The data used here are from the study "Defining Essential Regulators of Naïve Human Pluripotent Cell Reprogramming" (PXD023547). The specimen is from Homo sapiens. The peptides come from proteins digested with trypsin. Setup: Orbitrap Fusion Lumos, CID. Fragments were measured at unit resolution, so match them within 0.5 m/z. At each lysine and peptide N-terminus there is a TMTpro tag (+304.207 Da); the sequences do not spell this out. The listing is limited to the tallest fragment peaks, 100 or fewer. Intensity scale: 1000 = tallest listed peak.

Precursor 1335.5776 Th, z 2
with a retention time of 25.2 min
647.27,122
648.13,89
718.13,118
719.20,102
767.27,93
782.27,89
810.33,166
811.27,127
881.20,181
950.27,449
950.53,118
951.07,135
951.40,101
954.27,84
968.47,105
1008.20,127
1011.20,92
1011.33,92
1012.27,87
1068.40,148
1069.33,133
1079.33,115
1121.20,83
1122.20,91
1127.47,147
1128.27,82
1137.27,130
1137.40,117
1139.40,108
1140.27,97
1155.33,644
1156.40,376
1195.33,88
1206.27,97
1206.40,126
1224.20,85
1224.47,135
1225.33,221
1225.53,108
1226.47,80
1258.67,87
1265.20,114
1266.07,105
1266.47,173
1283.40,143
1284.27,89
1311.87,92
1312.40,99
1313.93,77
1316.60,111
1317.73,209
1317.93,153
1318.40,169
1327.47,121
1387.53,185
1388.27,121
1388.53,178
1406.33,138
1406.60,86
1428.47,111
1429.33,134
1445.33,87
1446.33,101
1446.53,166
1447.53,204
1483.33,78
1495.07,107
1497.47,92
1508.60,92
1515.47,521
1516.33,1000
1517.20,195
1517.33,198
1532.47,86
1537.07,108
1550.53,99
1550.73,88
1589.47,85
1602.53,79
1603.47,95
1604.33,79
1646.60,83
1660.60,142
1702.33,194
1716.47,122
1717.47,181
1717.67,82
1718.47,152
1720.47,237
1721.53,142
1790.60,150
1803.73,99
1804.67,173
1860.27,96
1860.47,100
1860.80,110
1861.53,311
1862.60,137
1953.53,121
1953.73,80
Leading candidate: no peptide assigned